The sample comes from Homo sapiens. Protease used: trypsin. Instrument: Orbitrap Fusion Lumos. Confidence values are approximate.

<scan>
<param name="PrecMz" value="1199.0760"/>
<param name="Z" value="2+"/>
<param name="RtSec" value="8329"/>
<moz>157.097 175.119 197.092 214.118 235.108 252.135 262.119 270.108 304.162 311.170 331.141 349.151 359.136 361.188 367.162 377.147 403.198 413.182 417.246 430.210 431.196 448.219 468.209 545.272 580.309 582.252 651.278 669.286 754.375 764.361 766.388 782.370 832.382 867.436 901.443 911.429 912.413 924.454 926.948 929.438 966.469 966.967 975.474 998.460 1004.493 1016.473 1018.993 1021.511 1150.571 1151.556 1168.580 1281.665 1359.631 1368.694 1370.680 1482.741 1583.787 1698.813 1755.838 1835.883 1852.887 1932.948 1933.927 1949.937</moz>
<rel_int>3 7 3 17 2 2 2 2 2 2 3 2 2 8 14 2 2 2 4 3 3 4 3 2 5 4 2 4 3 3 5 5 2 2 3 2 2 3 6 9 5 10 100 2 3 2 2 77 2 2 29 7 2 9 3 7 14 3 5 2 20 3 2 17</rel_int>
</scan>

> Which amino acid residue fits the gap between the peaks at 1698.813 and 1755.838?
Delta = 57.025; match: glycine (G) (residue mass 57.021).

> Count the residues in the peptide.
The peptide is 21 residues long.

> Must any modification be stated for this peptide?
No modification to report.

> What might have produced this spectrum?
VNFSPPGDTNSLFPGTWYLER
Est. probability: 99%

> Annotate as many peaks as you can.
175.119 y1; 197.092 b2-NH3; 214.118 b2; 235.108 int(FS); 252.135 int(PPG); 262.119 int(NF); 270.108 int(PGD); 304.162 y2; 331.141 int(NFS-H2O); 349.151 int(NFS); 361.188 b3; 367.162 int(PPGD); 403.198 int(FPGT); 417.246 y3; 430.210 b4-H2O; 431.196 b4-NH3; 448.219 b4; 468.209 int(PPGDT); 545.272 b5; 580.309 y4; 582.252 int(PPGDTN); 766.388 y5; 867.436 y6; 924.454 y7; 926.948 y16++; 966.469 y17-H2O++; 966.967 y17-NH3++; 975.474 y17++; 1004.493 y8-NH3; 1018.993 y18++; 1021.511 y8; 1150.571 y9-H2O; 1151.556 y9-NH3; 1168.580 y9; 1281.665 y10; 1359.631 b13-NH3; 1368.694 y11; 1482.741 y12; 1583.787 y13; 1698.813 y14; 1755.838 y15; 1852.887 y16; 1949.937 y17

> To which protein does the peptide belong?
Hydroxymethylglutaryl-CoA synthase, mitochondrial (HMGCS2, P54868), residues 474 to 494.

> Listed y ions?
y1, y2, y3, y4, y5, y6, y7, y8, y9, y10, y11, y12, y13, y14, y15, y16, y17 and y18.

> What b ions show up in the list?
b2, b3, b4 and b5.

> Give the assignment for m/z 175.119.
m/z 175.119 corresponds to y1, i.e. the last residue (R), charge 1+.